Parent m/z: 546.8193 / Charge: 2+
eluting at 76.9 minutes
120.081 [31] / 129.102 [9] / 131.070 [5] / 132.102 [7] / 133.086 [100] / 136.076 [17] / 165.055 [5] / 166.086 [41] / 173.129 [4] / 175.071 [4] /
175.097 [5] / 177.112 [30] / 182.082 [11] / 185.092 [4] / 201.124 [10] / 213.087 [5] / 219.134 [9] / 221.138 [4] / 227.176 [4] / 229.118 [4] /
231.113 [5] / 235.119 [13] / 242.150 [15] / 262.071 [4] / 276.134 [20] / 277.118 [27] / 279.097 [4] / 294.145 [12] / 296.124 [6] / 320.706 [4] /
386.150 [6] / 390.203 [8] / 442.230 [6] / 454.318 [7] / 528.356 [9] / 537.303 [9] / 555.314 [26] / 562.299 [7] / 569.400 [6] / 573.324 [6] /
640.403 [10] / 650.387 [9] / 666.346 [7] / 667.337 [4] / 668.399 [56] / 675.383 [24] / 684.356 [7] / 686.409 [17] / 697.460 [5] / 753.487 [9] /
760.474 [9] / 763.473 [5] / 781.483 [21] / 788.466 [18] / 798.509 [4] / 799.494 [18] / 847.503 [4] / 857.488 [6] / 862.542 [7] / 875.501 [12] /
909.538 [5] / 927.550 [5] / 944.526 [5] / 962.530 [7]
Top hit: ETTKLILQF
ID confidence: 99%
Competing matches: -
Chemical formula: C51H85N11O15
Monoisotopic mass: 1091.6227 Da
Precursor mass error: +1.3 ppm
Explained intensity: 40%
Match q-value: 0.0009
Organism: Homo sapiens
Peaks accounted for:
120.081 [31] (Imm-F) / 129.102 [9] (?) / 131.070 [5] (?) / 132.102 [7] (?) / 133.086 [100] (?) / 136.076 [17] (?) / 165.055 [5] (?) / 166.086 [41] (y(1)) / 173.129 [4] (?) / 175.071 [4] (?) /
175.097 [5] (?) / 177.112 [30] (?) / 182.082 [11] (?) / 185.092 [4] (?) / 201.124 [10] (?) / 213.087 [5] (b(2)-H2O) / 219.134 [9] (?) / 221.138 [4] (?) / 227.176 [4] (?) / 229.118 [4] (?) /
231.113 [5] (?) / 235.119 [13] (?) / 242.150 [15] (?) / 262.071 [4] (?) / 276.134 [20] (y(2)-H2O) / 277.118 [27] (y(2)-NH3) / 279.097 [4] (?) / 294.145 [12] (y(2)) / 296.124 [6] (?) / 320.706 [4] (?) /
386.150 [6] (?) / 390.203 [8] (y(3)-NH3) / 442.230 [6] (b(4)-H2O) / 454.318 [7] (?) / 528.356 [9] (?) / 537.303 [9] (?) / 555.314 [26] (b(5)-H2O) / 562.299 [7] (?) / 569.400 [6] (?) / 573.324 [6] (b(5)) /
640.403 [10] (?) / 650.387 [9] (?) / 666.346 [7] (?) / 667.337 [4] (?) / 668.399 [56] (b(6)-H2O) / 675.383 [24] (?) / 684.356 [7] (?) / 686.409 [17] (b(6)) / 697.460 [5] (?) / 753.487 [9] (?) /
760.474 [9] (?) / 763.473 [5] (?) / 781.483 [21] (b(7)-H2O) / 788.466 [18] (?) / 798.509 [4] (?) / 799.494 [18] (b(7)) / 847.503 [4] (?) / 857.488 [6] (?) / 862.542 [7] (y(7)) / 875.501 [12] (?) /
909.538 [5] (b(8)-H2O) / 927.550 [5] (b(8)) / 944.526 [5] (?) / 962.530 [7] (?)

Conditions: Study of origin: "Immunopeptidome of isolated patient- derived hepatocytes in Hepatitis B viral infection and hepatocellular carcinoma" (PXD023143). The sample was obtained from Homo sapiens. Experimental condition: extract: HLA-I bound peptides (immunoprecipitation). Proteolytic digestion was not part of the sample preparation. Fragmentation: HCD; instrument: Orbitrap Fusion Lumos.